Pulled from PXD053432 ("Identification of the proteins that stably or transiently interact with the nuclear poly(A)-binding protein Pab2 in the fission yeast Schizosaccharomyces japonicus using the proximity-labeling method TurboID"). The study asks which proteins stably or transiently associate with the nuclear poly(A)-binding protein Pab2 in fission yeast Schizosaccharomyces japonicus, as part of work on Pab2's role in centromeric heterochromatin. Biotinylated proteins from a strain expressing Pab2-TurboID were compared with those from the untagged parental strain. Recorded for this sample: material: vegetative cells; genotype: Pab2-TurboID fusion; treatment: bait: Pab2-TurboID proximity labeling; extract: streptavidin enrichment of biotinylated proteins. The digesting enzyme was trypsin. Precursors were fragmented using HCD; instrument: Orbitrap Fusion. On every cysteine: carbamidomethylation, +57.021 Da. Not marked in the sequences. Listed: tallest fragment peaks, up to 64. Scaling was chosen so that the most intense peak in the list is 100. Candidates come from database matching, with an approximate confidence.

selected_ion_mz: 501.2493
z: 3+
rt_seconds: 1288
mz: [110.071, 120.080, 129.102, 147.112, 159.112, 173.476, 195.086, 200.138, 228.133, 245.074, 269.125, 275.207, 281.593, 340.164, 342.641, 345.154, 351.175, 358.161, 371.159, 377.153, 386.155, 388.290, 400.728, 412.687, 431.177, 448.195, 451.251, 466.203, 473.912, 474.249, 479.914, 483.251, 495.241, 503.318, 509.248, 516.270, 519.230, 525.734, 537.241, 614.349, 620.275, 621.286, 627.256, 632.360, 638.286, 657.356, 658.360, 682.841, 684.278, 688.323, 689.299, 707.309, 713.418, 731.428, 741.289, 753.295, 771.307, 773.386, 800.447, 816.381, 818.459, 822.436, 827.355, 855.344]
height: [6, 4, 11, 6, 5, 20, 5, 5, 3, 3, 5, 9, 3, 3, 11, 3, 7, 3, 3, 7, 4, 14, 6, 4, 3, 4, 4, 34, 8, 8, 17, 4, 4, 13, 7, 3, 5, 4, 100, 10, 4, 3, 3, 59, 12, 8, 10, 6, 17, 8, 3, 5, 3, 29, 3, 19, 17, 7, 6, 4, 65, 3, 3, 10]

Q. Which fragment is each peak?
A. 147.112 [y1], 275.207 [y2], 388.290 [y3], 503.318 [y4], 632.360 [y5], 731.428 [y6], 818.459 [y7], 483.251 [y8^2], 682.841 [y13^2], 195.086 [b2], 351.175 [b4], 466.203 [b5], 537.241 [b6], 269.125 [b6^2], 684.278 [b7], 342.641 [b7^2], 771.307 [b8], 386.155 [b8^2], 129.102 [y1-H2O], 614.349 [y5-H2O], 713.418 [y6-H2O], 800.447 [y7-H2O], 400.728 [y7-H2O^2], 451.251 [y8-CH4SO^2], 474.249 [y8-H2O^2], 448.195 [b5-H2O], 519.230 [b6-H2O], 620.275 [b7-CH4SO], 707.309 [b8-CH4SO], 753.295 [b8-H2O], 377.153 [b8-H2O^2], 509.248 [a6], 479.914 [precursor-CH4SO^3], 495.241 [precursor-H2O^3], 245.074 [internal-ED], 358.161 [internal-EDL], 431.177 [internal-SVED], 110.071 [imm(H)]

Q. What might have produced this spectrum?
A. HGGVDAM[+15.9949]SVEDLKK, probability 0.99

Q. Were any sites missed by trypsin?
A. The peptide has 1, after K13.

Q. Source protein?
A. Ribosomal protein (rpl1a, B6K2R5), residues 78 to 91.

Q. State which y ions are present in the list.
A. y1, y2, y3, y4, y5, y6, y7, y8 and y13.